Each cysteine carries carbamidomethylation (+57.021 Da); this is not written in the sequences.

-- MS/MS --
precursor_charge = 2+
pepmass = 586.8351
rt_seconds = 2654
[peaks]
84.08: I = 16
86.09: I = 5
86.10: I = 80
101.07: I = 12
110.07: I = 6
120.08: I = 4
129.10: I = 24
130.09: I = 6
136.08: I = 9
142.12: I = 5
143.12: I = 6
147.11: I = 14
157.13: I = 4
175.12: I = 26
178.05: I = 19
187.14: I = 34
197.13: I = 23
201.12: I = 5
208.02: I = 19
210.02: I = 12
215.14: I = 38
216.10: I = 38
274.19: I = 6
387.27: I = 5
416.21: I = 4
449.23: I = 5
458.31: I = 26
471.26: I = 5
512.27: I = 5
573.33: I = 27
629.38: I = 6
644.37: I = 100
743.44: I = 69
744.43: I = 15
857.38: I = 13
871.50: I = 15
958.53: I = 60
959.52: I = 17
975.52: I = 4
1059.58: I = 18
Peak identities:
175.12  y1 +R
274.19  y2 +V
387.27  y3 +I
458.31  y4 +A
573.33  y5 +D
644.37  y6 +A
743.44  y7 +V
871.50  y8 +Q
958.53  y9 +S
1059.58  y10 +T
215.14  b2 +LT
471.26  y9-NH3 2+
197.13  b2-H2O
512.27  b5-NH3
187.14  a2
216.10  internal SQ
416.21  internal TSQV
86.10  Imm-L/I
101.07  Imm-Q
Assignment: LTSQVADAIVR, 0.99
PTMs: none
Elemental formula: C50H89N15O17
Error: -0.4 ppm
Cleavages seen: 10 of 10
Protein: GTP cyclohydrolase 1 (folE, A0A9R0UE44)
Position in protein: 134-144
Species: Amycolatopsis mediterranei
Measured neutral mass: 1171.656 Da
Order not shown by the fragments: none

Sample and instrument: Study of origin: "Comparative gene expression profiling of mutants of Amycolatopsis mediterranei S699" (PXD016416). Sample from Amycolatopsis mediterranei S699. Sample details: material: cells. The protein sample was treated with trypsin for digestion. Which instrument? Q Exactive.